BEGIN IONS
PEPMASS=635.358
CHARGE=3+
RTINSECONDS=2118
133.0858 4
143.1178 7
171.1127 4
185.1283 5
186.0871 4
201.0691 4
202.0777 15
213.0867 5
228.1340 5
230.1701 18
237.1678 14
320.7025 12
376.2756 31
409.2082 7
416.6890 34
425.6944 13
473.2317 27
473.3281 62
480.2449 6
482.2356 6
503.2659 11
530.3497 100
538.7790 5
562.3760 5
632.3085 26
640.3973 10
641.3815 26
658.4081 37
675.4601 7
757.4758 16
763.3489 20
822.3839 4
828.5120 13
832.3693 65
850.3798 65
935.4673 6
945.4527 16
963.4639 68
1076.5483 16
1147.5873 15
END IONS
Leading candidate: (tmt)-ASDEMSLLAVQGPK(tmt), probability 0.99
Mods: a TMT 6/10/11-plex tag on the N-terminus and a TMT 6/10/11-plex tag on K14
Elemental formula: C77[13C]8H144N18[15N]2O26S
Theoretical neutral mass: 1903.0490 Da
Order taken from the database: A1-D3
Fragment ions:
- 143.1178: int AV-CO
- 171.1127: int AV
- 185.1283: int LA
- 186.0871: int QG
- 228.1340: int VQ
- 230.1701: whole tag
- 237.1678: y2++
- 376.2756: y1+
- 473.3281: y2+
- 503.2659: b3+
- 530.3497: y3+
- 632.3085: b4+
- 640.3973: y4-H2O+
- 641.3815: y4-NH3+
- 658.4081: y4+
- 757.4758: y5+
- 763.3489: b5+
- 822.3839: a6+
- 828.5120: y6+
- 832.3693: b6-H2O+
- 850.3798: b6+
- 935.4673: a7+
- 945.4527: b7-H2O+
- 963.4639: b7+
- 1076.5483: b8+
- 1147.5873: b9+

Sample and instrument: The sample under study is from Chryseobacterium sp. P567. Experimental condition: strain: WX1; material: cells; time: 24 h; medium: doxycycline degradation medium. The digestion used trypsin. Fragmentation: HCD; instrument: Orbitrap Exploris 480.